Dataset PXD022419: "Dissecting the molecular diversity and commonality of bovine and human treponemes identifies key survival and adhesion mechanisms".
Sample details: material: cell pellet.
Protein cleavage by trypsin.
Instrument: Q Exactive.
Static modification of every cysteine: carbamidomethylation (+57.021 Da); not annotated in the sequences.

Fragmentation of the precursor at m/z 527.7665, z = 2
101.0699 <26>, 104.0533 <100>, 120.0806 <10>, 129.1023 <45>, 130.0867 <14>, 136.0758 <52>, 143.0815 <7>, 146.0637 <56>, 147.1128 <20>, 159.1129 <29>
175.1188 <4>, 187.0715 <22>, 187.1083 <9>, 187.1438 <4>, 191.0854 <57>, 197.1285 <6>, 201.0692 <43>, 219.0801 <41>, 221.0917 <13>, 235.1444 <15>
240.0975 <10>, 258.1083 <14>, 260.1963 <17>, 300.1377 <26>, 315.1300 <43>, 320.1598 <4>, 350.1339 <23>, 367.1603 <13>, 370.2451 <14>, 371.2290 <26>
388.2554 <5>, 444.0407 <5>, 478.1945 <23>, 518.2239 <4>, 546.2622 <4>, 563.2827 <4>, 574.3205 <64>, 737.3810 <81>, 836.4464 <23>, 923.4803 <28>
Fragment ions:
immonium M 104.05
y6 737.38
y5 574.32
a2 191.09
immonium Y 136.08
y1-18 129.10
b2-18 201.07
GEQ internal 315.13
b2 219.08
SV-28 internal 159.11
y8 923.48
immonium Q 101.07
y3-17 371.23
b3-18 300.14
YGEQ internal 478.19
y7 836.45
YGE internal 350.13
GE internal 187.07
y1 147.11
y2 260.20
y3-18 370.25
y1-17 130.09
EQ internal 258.11
YG internal 221.09
EQ-18 internal 240.10
SV internal 187.11
y3 388.26
VYG internal 320.16
First choice: MSVYGEQLK, probability 99%
Chemical formula: C46H75N11O15S | Calculated mass: 1053.5165 Da | Explained intensity: 87%